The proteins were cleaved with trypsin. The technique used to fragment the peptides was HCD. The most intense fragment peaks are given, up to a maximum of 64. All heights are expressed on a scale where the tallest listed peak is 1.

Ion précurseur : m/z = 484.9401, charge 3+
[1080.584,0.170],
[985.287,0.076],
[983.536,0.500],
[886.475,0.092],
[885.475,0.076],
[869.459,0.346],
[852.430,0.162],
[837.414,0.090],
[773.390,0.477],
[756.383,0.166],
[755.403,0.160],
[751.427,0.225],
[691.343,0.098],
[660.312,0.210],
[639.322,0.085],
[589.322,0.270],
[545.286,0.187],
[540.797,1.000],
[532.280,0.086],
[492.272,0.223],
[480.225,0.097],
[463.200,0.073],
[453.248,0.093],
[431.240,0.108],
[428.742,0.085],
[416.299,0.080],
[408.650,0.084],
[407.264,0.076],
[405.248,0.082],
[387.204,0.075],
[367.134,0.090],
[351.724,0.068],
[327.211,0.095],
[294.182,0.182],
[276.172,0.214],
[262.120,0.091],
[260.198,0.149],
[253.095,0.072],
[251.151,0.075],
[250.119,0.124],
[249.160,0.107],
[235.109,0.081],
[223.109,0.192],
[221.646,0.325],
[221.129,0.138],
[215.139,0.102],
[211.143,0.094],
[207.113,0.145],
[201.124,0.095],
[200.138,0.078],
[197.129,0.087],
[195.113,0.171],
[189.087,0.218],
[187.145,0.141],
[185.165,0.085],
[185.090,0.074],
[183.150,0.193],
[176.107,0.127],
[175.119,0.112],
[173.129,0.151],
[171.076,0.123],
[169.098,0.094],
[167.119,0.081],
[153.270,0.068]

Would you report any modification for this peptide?
No reportable modification.

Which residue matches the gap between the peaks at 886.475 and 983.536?
The observed gap, 97.061, agrees with the residue mass of proline (P), 97.053.

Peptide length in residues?
It has 12 residues.

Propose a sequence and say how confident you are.
FKPPPILDNHFK
Estimated confidence: 99%

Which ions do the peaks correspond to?
- 540.797: y9++
- 983.536: y8
- 773.390: y6
- 869.459: y7-NH3
- 589.322: y10++
- 492.272: y8++
- 276.172: b2
- 660.312: y5
- 183.150: PI-CO internal
- 545.286: y4
- 294.182: y2
- 195.113: PP internal
- 1080.584: y9
- 431.240: y3
- 480.225: LDNH internal
- 211.143: PI internal
- 453.248: b4-NH3
- 886.475: y7
- 532.280: y9-NH3++
- 405.248: PPPI internal
- 167.119: PP-CO internal
- 387.204: y6++

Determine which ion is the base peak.
m/z 540.797 is identified as y9++, representing the last 9 residues (PPILDNHFK), charge 2+.

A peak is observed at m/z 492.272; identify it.
The ion observed at m/z 492.272 is y8++. It represents the last 8 residues (PILDNHFK), charge 2+.

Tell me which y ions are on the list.
y2, y3, y4, y5, y6, y7, y8, y9 and y10.